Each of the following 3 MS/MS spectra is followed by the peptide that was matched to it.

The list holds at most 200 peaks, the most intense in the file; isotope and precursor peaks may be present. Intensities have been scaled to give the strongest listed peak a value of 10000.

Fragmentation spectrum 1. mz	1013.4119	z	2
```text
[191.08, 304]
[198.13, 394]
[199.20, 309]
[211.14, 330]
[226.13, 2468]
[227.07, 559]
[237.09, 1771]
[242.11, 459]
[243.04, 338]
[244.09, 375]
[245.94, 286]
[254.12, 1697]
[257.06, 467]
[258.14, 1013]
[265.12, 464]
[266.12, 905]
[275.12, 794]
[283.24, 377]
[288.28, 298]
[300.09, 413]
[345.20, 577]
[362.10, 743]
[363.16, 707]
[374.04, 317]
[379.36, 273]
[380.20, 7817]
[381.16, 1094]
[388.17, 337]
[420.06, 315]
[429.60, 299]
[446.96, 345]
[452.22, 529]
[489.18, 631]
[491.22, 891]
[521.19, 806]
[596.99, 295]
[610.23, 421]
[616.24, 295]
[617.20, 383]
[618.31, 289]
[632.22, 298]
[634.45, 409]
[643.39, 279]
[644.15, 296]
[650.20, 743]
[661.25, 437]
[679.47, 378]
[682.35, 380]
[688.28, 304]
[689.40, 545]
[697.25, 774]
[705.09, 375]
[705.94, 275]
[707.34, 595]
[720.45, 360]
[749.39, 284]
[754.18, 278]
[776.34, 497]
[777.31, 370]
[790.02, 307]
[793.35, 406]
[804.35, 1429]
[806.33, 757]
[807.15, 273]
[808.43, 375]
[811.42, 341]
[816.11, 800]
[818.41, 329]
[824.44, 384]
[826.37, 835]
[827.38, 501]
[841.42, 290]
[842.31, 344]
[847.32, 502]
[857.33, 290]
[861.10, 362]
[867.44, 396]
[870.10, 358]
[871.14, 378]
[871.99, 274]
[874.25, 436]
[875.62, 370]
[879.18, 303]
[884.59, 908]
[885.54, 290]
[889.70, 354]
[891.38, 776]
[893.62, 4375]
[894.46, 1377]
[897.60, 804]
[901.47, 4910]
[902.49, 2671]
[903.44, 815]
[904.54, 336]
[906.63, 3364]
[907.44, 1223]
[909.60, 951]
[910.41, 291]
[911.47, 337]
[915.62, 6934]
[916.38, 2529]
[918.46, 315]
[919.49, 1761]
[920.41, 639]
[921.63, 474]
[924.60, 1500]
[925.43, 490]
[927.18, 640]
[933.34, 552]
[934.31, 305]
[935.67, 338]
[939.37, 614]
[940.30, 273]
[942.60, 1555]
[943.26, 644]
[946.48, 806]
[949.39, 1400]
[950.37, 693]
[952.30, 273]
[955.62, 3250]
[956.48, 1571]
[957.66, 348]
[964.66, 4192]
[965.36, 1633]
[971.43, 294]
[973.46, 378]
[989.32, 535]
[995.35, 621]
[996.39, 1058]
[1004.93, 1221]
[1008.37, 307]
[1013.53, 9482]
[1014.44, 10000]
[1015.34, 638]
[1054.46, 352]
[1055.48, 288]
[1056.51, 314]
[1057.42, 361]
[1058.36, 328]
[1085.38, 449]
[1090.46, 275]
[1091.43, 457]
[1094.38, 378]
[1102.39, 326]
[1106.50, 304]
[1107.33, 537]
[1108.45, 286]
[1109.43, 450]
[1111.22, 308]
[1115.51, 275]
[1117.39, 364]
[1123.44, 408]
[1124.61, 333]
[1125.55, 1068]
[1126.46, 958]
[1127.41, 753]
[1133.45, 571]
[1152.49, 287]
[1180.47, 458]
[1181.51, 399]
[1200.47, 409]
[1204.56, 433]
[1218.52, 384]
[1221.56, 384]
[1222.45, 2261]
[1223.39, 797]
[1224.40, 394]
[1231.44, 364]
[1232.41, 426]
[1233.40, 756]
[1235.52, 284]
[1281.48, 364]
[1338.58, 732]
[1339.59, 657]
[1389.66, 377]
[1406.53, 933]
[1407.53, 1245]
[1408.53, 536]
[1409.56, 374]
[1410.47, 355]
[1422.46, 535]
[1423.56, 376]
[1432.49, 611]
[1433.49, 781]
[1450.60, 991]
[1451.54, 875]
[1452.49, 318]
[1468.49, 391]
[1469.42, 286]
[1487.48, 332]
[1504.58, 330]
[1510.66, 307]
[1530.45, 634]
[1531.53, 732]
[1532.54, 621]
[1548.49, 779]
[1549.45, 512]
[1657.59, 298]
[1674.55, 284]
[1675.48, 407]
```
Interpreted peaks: 283.24 is y2 +QK(+8), 380.20 is y3 +P, 610.23 is y5 +TE, 697.25 is y6 +S, 826.37 is y7 +E, 939.37 is y8 +I, 1054.46 is y9 +D, 1221.56 is y10 +S(ph), 1407.53 is y12 +EG, 254.12 is b2 +SR(+10), 452.22 is b4 +PT, 1200.47 is b10, 266.12 is y2-NH3, 362.10 is y3-H2O, 491.22 is y4-H2O, 1123.44 is y10-H3PO4, 1180.47 is y11-H3PO4, 1657.59 is y14-H2O, 237.09 is b2-NH3, 521.19 is b5-H3PO4, 650.20 is b6-H3PO4, 707.34 is b7-H3PO4, 874.25 is b8-H3PO4, 989.32 is b9-H3PO4, 1102.39 is b10-H3PO4, 1231.44 is b11-H3PO4, 1548.49 is b14-H3PO4, 226.13 is a2, 964.66 is prec-H3PO4(2+), 381.16 is y3+i, 827.38 is y7+i, 940.30 is y8+i, 1055.48 is y9+i, 1124.61 is y10-H3PO4+i, 1181.51 is y11-H3PO4+i, 1408.53 is y12+i, 1549.45 is b14-H3PO4+i
Top hit: SR(+10)PTS(ph)EGS(ph)DIESTEPQK(+8)
Probability correct: 98%
Monoisotopic mass: 2024.8096 Da
Backbone bonds with an ion: 11 of 16
Precursor neutral mass: 2024.809 Da
Order not shown by the fragments: S1-R2, P3-T4, E6-G7, T13-E14, Q16-K17

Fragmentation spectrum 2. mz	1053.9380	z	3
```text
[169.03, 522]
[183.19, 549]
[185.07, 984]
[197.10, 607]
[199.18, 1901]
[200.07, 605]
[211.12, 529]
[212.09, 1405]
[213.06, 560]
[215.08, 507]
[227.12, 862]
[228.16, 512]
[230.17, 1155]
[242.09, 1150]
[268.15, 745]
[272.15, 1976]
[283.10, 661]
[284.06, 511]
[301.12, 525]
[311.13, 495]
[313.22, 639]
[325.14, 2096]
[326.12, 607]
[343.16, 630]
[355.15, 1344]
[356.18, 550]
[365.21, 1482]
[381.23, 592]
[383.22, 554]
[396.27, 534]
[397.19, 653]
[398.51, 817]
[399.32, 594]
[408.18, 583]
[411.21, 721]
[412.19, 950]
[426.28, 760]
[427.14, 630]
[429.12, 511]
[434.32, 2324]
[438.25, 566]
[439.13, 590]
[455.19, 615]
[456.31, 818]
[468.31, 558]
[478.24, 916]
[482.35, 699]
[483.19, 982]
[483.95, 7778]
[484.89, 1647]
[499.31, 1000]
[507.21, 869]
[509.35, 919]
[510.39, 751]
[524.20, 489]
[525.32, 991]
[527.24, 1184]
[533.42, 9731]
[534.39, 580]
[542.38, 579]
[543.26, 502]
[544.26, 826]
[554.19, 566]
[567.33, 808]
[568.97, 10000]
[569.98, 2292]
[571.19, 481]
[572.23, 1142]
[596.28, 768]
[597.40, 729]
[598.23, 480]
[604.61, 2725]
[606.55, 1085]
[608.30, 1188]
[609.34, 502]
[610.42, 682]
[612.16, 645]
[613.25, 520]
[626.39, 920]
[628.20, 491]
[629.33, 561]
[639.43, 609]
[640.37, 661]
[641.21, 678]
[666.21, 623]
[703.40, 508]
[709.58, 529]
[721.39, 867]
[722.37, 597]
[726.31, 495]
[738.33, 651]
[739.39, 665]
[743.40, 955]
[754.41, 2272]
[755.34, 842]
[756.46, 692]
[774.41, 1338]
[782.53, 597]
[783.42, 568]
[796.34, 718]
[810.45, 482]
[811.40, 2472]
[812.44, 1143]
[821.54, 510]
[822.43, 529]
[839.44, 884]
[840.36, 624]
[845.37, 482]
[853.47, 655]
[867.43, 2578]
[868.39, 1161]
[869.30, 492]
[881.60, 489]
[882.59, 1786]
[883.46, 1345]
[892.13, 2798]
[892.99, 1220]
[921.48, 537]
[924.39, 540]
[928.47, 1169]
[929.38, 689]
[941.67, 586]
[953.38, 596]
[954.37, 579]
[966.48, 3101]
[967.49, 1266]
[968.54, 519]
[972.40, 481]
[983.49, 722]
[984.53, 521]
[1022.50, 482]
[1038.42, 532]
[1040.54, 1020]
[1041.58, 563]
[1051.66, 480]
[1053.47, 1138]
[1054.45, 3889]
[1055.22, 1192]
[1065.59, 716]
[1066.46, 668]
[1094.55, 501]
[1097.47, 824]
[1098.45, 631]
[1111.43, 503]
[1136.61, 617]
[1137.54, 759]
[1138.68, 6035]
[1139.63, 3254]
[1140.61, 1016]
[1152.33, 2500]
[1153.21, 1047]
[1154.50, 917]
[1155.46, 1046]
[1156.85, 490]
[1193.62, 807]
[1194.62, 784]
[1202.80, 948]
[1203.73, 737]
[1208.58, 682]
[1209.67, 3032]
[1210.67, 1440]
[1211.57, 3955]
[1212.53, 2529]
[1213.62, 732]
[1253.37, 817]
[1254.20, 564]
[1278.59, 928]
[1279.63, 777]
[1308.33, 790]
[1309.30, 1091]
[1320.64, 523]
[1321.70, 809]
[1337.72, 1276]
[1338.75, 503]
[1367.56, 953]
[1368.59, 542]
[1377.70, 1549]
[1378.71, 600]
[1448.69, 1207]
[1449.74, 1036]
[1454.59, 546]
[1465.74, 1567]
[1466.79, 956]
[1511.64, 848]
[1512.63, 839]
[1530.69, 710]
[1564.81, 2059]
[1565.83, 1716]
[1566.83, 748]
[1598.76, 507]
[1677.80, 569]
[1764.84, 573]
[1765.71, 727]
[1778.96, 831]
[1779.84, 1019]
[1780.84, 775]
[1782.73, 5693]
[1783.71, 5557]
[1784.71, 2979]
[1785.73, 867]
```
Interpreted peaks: 268.15 is y2 +IK(+8), 365.21 is y3 +P, 478.24 is y4 +L, 606.55 is y5 +Q, 743.40 is y6 +H, 928.47 is y8 +GQ, 1138.68 is y10 +PL, 1209.67 is y11 +A, 1337.72 is y12 +Q, 1465.74 is y13 +Q, 1564.81 is y14 +V, 1778.96 is y16 +TI, 1152.33 is y21(2+), 1202.80 is y22(2+) +T, 1253.37 is y23(2+) +T, 227.12 is b2 +II, 355.15 is b3 +Q, 456.31 is b4 +T, 527.24 is b5 +A, 1448.69 is y13-NH3, 438.25 is b4-H2O, 509.35 is b5-H2O, 199.18 is a2, 499.31 is a5, 839.44 is y15(2+) or b8-H2O, 929.38 is y8+i, 1139.63 is y10+i, 1210.67 is y11+i, 1338.75 is y12+i, 1449.74 is y13-NH3+i, 1466.79 is y13+i, 1565.83 is y14+i, 1779.84 is y16+i
Top hit: IIQTAQTTPVQTVTIVQQAPLGQHQLPIK(+8)
Probability correct: 99%
Monoisotopic mass: 3158.7907 Da
Backbone bonds with an ion: 19 of 28
Precursor neutral mass: 3158.792 Da
Order not shown by the fragments: P9-V13, T14-I15, P20-L21, G22-Q23, I28-K29

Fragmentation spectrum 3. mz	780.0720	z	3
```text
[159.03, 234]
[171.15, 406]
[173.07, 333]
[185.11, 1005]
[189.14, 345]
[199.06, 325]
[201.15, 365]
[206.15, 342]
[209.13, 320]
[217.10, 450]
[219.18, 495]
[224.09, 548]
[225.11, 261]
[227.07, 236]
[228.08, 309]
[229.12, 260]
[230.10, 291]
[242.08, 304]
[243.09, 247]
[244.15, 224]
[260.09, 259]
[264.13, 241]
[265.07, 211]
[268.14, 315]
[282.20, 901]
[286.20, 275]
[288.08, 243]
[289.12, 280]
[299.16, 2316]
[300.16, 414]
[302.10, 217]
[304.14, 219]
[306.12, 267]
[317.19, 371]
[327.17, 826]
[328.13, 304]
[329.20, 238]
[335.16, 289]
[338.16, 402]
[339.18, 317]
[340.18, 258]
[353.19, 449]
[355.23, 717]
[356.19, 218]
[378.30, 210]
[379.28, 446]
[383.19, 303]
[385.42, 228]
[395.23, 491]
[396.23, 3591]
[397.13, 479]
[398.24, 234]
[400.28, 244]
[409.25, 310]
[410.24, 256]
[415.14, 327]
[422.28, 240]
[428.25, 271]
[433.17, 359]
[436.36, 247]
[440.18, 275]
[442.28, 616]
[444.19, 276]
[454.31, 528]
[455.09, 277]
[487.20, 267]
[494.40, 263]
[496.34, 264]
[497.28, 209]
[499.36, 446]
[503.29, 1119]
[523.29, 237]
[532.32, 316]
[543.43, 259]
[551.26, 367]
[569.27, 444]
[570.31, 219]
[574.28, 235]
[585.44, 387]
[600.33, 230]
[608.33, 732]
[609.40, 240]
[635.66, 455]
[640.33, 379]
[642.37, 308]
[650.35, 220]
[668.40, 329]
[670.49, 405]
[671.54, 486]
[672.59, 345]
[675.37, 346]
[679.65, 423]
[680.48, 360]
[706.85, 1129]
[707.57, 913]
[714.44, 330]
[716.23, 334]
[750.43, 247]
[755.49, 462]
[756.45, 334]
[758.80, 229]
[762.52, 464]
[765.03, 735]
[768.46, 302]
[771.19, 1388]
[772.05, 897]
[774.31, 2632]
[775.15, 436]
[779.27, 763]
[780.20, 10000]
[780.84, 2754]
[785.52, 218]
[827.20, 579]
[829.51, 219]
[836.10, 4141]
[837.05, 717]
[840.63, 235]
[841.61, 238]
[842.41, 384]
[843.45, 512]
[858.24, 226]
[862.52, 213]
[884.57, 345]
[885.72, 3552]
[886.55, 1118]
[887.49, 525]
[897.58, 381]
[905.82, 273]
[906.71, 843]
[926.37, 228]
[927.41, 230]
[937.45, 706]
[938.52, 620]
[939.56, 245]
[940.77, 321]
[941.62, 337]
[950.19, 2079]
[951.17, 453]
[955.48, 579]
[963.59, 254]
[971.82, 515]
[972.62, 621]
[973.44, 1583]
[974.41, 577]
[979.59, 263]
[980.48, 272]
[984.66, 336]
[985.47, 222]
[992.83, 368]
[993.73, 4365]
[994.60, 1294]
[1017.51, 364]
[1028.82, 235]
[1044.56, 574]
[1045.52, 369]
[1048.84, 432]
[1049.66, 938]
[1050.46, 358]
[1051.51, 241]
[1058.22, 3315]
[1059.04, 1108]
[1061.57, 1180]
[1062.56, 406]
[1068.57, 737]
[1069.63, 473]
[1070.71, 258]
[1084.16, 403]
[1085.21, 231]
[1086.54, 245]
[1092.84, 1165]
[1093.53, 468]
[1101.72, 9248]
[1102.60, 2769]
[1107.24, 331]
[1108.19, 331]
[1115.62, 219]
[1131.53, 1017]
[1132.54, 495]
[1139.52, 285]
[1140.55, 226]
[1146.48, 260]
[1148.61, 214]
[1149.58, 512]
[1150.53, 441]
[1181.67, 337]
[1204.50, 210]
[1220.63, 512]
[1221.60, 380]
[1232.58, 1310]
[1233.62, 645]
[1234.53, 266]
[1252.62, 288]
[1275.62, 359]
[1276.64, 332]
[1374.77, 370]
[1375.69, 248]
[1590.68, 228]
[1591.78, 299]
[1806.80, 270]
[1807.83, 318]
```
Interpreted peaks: 185.11 is y1 +R(+10), 282.20 is y2 +P, 396.23 is y3 +N, 608.33 is y5 +PD, 973.44 is y8 +AQR(+10), 1086.54 is y9 +I, 706.85 is y13(2+), 771.19 is y14(2+) +E, 836.10 is y15(2+) +E, 885.72 is y16(2+) +V, 950.19 is y17(2+) +E, 993.73 is y18(2+) +S, 1058.22 is y19(2+) +E, 1101.72 is y20(2+) +S, 224.09 is b2 +K(+8)S, 353.19 is b3 +E, 440.18 is b4 +S, 569.27 is b5 +E, 668.40 is b6 +V, 926.37 is b8 +EE, 1139.52 is b11 +AAA, 1092.84 is y20-H2O(2+) or y20-NH3(2+), 397.13 is y3+i, 609.40 is y5+i, 974.41 is y8+i, 1140.55 is b11+i
Top hit: K(+8)SESEVEEAAAIIAQR(+10)PDNPR(+10)
Probability correct: 99%
Monoisotopic mass: 2337.1919 Da
Backbone bonds with an ion: 15 of 20
Precursor neutral mass: 2337.194 Da
Order not shown by the fragments: A14-R16, P17-D18

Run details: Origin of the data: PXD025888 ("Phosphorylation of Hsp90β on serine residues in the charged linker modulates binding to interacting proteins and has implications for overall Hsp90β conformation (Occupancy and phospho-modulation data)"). The sample originates from Homo sapiens. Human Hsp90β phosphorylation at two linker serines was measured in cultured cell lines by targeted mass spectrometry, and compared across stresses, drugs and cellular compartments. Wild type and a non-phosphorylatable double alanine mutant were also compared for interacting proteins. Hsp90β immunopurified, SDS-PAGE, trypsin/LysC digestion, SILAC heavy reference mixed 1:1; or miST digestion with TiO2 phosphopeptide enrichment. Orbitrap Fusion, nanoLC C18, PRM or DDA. For these measurements the instrument was Orbitrap Fusion. Fragment tolerance: 0.5 m/z.